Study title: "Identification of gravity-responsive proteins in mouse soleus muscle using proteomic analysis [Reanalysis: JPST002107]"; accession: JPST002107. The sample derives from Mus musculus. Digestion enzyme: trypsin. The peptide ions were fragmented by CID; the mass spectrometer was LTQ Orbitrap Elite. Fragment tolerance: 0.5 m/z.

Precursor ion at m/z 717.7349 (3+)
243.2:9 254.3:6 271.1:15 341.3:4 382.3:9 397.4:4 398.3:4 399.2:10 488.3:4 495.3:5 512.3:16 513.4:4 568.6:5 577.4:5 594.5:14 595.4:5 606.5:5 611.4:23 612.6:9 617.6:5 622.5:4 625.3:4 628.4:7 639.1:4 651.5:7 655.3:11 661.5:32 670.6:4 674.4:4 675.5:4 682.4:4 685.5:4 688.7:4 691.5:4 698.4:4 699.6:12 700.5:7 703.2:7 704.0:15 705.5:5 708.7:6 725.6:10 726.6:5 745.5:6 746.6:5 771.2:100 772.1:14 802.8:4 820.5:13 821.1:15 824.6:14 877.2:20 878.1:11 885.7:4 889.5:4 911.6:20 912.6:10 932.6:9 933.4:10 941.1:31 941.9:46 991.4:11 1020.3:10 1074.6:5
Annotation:
488.3 → y4
745.5 → y6 +QE
771.2 → y13++
820.5 → y14++ +V
877.2 → y15++ +L
941.1 → y16++ +Q
271.1 → b2 +[Carbamyl]-VK
399.2 → b3 +Q
512.3 → b4 +L
611.4 → b5 +V
704.0 → b12++
341.3 → y3-H2O
382.3 → b3-NH3
495.3 → b4-NH3
691.5 → b6-NH3
243.2 → a2
513.4 → b4 isotope
612.6 → b5 isotope
Potential peptides:
* [Carbamyl]-VKQLVPVRDQSLQEELAR	more likely than not, 80%
* VK[Carbamyl]QLVPVRDQSLQEELAR	less likely, 10%
The site of the modification is ambiguous.
Protein match: Alpha-actinin-2 (Actn2, Q9JI91)
Residues: 614-631
Organism: Mus musculus
Measured neutral mass: 2150.183 Da